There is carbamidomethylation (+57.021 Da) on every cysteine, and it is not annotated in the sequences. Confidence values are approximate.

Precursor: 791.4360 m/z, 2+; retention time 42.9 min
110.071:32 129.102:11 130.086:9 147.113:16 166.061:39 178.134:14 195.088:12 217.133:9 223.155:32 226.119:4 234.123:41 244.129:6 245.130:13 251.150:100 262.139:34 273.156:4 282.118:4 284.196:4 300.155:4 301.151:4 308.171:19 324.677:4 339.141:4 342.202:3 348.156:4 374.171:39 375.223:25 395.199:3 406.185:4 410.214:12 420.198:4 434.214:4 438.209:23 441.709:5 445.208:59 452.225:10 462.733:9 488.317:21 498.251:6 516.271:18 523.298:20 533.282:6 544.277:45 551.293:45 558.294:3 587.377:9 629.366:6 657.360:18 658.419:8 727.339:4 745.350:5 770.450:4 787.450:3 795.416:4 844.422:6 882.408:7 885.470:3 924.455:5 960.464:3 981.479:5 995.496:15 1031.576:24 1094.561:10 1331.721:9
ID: LHGSGVPFEAVILDK
Probability correct: 99%
Chemical formula: C73H116N18O21; Theoretical neutral mass: 1580.8562 Da; Mass error: +0.8 ppm; Explained intensity: 75%; Bonds covered: 13 of 14; Measured neutral mass: 1580.857 Da
Fragment matches:
251.150 b2
445.208 internal PFEA
544.277 internal PFEAV
551.293 b6
374.171 internal PFE
262.139 y2
110.071 Imm-H
223.155 a2
375.223 y3
1031.576 y9
523.298 a6
308.171 b3
657.360 y13-H2O²⁺
147.113 y1
995.496 b10
245.130 internal PF
195.088 internal HG
129.102 y1-H2O
1094.561 b11
452.225 b5
1331.721 y13
462.733 b9²⁺
587.377 y5
130.086 y1-NH3
217.133 internal PF-CO
658.419 y6
498.251 b10²⁺
533.282 b6-H2O
244.129 y2-H2O
924.455 b9
324.677 b7²⁺
339.141 internal HGSG
434.214 b5-H2O
300.155 internal EAV
348.156 internal FEA
284.196 internal AVI
795.416 b8
301.151 internal GSGV
282.118 internal HGS
787.450 y7
395.199 b4
342.202 internal ILD

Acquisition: Peptides were fragmented with HCD. Origin: chemical peptide synthesis.